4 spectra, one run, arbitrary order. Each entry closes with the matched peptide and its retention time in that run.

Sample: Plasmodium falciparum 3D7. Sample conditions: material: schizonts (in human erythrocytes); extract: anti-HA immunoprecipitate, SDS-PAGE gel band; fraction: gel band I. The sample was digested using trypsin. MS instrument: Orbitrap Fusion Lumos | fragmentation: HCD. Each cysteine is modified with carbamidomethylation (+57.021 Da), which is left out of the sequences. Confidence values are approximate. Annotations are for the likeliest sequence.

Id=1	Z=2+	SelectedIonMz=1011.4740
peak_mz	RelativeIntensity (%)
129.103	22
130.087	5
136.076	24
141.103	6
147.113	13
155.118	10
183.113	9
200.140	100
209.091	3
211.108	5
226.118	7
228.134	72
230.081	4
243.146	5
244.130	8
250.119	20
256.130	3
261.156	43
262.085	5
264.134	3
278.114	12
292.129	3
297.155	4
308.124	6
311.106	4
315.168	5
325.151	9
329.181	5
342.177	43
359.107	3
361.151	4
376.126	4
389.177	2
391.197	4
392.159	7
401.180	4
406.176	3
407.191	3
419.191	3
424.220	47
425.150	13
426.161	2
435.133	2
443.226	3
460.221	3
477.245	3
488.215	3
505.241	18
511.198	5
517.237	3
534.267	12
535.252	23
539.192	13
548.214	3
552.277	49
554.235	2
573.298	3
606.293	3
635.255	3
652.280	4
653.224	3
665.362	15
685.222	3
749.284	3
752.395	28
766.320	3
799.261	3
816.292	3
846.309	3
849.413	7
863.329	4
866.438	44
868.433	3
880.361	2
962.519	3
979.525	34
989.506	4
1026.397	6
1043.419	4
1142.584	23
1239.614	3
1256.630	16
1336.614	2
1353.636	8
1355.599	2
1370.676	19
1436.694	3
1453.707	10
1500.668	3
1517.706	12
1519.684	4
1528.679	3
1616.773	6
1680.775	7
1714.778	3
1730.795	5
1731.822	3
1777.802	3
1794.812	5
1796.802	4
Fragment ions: 129.103 y_1-18, 130.087 y_1-17, 136.076 Y immonium, 147.113 y_1, 200.140 a_2, 211.108 b_2-17, 228.134 b_2, 243.146 y_2-18, 244.130 y_2-17, 250.119 NY-28 internal, 261.156 y_2, 262.085 M(ox)N internal, 264.134 QY-28 internal, 278.114 NY internal, 292.129 QY internal, 297.155 LNS-18 internal, 311.106 YM(ox) internal, 315.168 LNS internal, 325.151 b_3-17, 329.181 SIQ internal, 342.177 b_3, 376.126 M(ox)NN internal, 391.197 INY internal, 392.159 NNY internal, 407.191 y_3-17, 424.220 y_3, 425.150 NYM(ox) internal, 443.226 NSIQ internal, 477.245 a_4, 488.215 b_4-17, 505.241 b_4, 534.267 y_4-18, 535.252 y_4-17, 539.192 NYM(ox)N internal, 552.277 y_4, 635.255 b_5-17, 652.280 b_5, 665.362 y_5, 752.395 y_6, 766.320 b_6, 849.413 y_7-17, 863.329 b_7-17, 866.438 y_7, 880.361 b_7, 979.525 y_8, 1026.397 b_8-17, 1043.419 b_8, 1142.584 y_9, 1256.630 y_10, 1353.636 y_11-17, 1370.676 y_11, 1453.707 y_12-64, 1500.668 y_12-17, 1517.706 y_12, 1616.773 y_13-64, 1680.775 y_13, 1777.802 y_14-17, 1794.812 y_14
Top hit: NINYM(ox)NNYLNSIQYNK (confident, 99%)
Elution time: 57.4 minutes

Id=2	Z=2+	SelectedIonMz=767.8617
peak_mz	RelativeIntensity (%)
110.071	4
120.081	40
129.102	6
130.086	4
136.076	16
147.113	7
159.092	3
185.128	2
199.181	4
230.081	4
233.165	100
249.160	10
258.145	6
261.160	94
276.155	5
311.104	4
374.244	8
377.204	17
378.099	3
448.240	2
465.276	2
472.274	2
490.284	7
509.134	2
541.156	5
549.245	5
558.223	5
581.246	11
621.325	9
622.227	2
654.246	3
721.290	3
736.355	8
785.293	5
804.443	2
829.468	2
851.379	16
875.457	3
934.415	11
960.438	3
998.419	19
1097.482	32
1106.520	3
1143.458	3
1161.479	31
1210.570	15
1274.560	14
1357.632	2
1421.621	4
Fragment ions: 120.081 F immonium, 129.102 y_1-18, 130.086 y_1-17, 136.076 Y immonium, 147.113 y_1, 233.165 a_2, 258.145 y_2-18, 261.160 b_2, 276.155 y_2, 311.104 YM(ox) internal, 374.244 b_3, 377.204 y_3, 378.099 M(ox)DD internal, 472.274 y_4-18, 490.284 y_4, 509.134 M(ox)DDM internal, 549.245 y_9-64(2+), 581.246 y_9(2+), 621.325 y_5, 736.355 y_6, 851.379 y_7, 934.415 y_8-64, 998.419 y_8, 1097.482 y_9-64, 1143.458 y_9-18, 1161.479 y_9, 1210.570 y_10-64, 1274.560 y_10, 1357.632 y_11-64, 1421.621 y_11
Top hit: IFIYM(ox)DDMLTEK (confident, 99%)
Elution time: 63.7 minutes

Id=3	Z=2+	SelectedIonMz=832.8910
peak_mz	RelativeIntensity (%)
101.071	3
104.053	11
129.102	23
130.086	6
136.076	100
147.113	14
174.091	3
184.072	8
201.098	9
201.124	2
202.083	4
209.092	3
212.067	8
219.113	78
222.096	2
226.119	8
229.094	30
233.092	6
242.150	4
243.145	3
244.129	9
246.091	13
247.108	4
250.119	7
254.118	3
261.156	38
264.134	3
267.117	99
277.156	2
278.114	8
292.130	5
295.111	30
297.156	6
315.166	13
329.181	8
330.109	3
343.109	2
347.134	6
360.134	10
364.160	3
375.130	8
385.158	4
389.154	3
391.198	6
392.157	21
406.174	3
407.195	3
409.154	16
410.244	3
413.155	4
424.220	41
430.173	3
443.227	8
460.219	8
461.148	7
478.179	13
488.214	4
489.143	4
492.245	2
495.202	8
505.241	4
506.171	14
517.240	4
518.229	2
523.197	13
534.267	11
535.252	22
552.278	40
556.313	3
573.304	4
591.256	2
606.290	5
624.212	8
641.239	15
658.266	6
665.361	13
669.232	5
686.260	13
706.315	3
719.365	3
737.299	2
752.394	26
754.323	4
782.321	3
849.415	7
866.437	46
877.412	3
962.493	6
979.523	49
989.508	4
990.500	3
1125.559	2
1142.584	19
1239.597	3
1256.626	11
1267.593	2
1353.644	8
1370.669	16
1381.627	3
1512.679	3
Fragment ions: 101.071 Q immonium, 104.053 M immonium, 129.102 y_1-18, 130.086 y_1-17, 136.076 Y immonium, 147.113 y_1, 184.072 NS-18 internal, 201.098 NN-28 internal, 201.124 SI internal, 202.083 NS internal, 229.094 NN internal, 242.150 IQ internal, 243.145 y_2-18, 244.129 y_2-17, 246.091 MN internal, 250.119 NY-28 internal, 261.156 y_2, 264.134 QY-28 internal, 267.117 a_2, 277.156 YL internal, 278.114 NY internal, 292.130 QY internal, 295.111 b_2, 297.156 LNS-18 internal, 315.166 LNS internal, 329.181 SIQ internal, 360.134 MNN internal, 391.198 NYL internal, 392.157 NNY internal, 406.174 QYN internal, 407.195 y_3-17, 409.154 b_3, 424.220 y_3, 443.227 NSIQ internal, 492.245 SIQY internal, 495.202 a_4, 505.241 NNYL internal, 506.171 b_4-17, 523.197 b_4, 534.267 y_4-18, 535.252 y_4-17, 552.278 y_4, 658.266 a_5, 665.361 y_5, 669.232 b_5-17, 686.260 b_5, 752.394 y_6, 782.321 b_6-17, 849.415 y_7-17, 866.437 y_7, 962.493 y_8-17, 979.523 y_8, 1125.559 y_9-17, 1142.584 y_9, 1239.597 y_10-17, 1256.626 y_10, 1353.644 y_11-17, 1370.669 y_11
Top hit: YMNNYLNSIQYNK (confident, 99%)
Elution time: 56.0 minutes

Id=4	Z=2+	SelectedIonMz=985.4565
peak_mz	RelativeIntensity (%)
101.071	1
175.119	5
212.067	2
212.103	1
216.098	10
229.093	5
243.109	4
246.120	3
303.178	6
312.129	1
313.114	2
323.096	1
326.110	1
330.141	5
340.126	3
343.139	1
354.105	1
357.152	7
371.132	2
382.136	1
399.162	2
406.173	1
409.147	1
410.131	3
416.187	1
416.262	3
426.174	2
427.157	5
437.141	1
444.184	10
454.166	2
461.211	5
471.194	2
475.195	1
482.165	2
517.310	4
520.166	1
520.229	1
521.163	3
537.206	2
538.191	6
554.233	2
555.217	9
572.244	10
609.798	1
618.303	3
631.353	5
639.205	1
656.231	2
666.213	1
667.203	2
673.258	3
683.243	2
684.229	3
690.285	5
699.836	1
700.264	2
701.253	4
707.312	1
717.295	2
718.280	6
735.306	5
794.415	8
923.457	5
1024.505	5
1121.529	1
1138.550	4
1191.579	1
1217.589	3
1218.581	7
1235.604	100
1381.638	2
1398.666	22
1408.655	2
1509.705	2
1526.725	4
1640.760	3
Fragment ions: 101.071 Q immonium, 175.119 y_1, 212.103 PN internal, 216.098 b_2, 229.093 NN internal, 243.109 NQ internal, 303.178 y_2, 312.129 b_3-18, 313.114 b_3-17, 330.141 b_3, 343.139 NNN internal, 357.152 NNQ internal, 406.173 NQY internal, 416.187 a_4, 416.262 y_3, 426.174 b_4-18, 427.157 b_4-17, 444.184 b_4, 471.194 NNNQ internal, 517.310 y_4, 554.233 b_5-18, 555.217 b_5-17, 572.244 b_5, 618.303 y_10(2+), 631.353 y_5, 699.836 y_11(2+), 707.312 a_6, 717.295 b_6-18, 718.280 b_6-17, 735.306 b_6, 794.415 y_6, 923.457 y_7, 1024.505 y_8, 1121.529 y_9-17, 1138.550 y_9, 1217.589 y_10-18, 1218.581 y_10-17, 1235.604 y_10, 1381.638 y_11-17, 1398.666 y_11, 1509.705 y_12-17, 1526.725 y_12, 1640.760 y_13
Top hit: TNNNQYPNTEYNTIQR (confident, 99%)
Elution time: 35.6 minutes